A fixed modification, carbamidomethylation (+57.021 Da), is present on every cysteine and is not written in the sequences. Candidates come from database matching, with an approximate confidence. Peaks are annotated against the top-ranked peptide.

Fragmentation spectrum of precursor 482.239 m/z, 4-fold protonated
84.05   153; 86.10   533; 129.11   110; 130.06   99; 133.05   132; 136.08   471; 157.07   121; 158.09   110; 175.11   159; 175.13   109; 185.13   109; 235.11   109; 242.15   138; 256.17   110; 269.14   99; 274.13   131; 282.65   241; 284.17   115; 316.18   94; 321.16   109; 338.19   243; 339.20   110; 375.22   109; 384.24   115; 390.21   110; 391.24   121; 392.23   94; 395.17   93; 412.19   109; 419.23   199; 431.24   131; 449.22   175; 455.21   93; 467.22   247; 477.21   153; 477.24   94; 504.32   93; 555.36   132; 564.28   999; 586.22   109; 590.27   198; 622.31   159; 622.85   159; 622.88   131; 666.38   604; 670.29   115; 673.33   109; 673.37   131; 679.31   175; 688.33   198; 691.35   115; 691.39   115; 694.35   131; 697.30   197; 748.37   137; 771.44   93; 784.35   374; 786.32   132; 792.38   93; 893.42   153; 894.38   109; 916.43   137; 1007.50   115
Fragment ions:
338.19  y2 +YR
467.22  y3 +E
564.28  y4 +P
282.65  y4(2+)
679.31  y5 +D
792.38  b7
893.42  b8 +T
158.09  y1-NH3
321.16  y2-NH3
449.22  y3-H2O
274.13  y4-NH3(2+)
395.17  y6-H2O(2+)
748.37  y12-NH3(2+)
673.33  b12-NH3(2+)
86.10  imm L/I
What it could be:
  SDPNQHLTIIQDPEYR (prob. 0.90)
Modified residues: none
Chemical formula: C83H128N24O29
Calculated monoisotopic mass: 1924.9279 Da
Matched intensity: 33%
Bonds covered: 6 of 15
Taxon: Homo sapiens
Observed mass: 1924.927 Da

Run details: Sample origin: Homo sapiens. Enzyme used for proteolysis: trypsin. Instrument of acquisition: TripleTOF 5600.